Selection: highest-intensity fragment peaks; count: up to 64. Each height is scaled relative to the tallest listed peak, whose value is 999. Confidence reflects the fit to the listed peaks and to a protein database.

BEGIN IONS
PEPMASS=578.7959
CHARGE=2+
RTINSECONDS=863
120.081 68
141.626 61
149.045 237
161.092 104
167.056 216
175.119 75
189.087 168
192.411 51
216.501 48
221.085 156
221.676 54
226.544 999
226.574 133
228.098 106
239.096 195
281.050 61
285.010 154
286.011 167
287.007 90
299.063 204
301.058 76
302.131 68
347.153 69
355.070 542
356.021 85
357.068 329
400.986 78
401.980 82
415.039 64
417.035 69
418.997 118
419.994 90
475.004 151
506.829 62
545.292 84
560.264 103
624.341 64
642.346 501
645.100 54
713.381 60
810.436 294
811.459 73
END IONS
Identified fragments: 545.292 is y5+, 642.346 is y6+ +P, 713.381 is y7+ +A, 810.436 is y8+ +P, 189.087 is b2+ +ST, 347.153 is b4+ +GT, 624.341 is y6-H2O+, 228.098 is b3-H2O+, 161.092 is a2+
Best hit: STGTPAPPATEK (prob. 90%)
PTMs: none | Molecular formula: C49H81N13O19 | Precursor error: +0.1 ppm | Bond coverage: 5 of 11 | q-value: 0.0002 | Protein match: DUF2433 domain-containing protein (FOMPIDRAFT_1131613, S8F289) | Position in protein: 430-441 | Neutral mass: 1155.577 Da | Residues whose order the peaks leave open: S1-T2, G3-T4, P8-K12

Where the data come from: Sample from Fomitopsis pinicola. Digestion was done with trypsin. The instrument in this experiment was Orbitrap Exploris 480.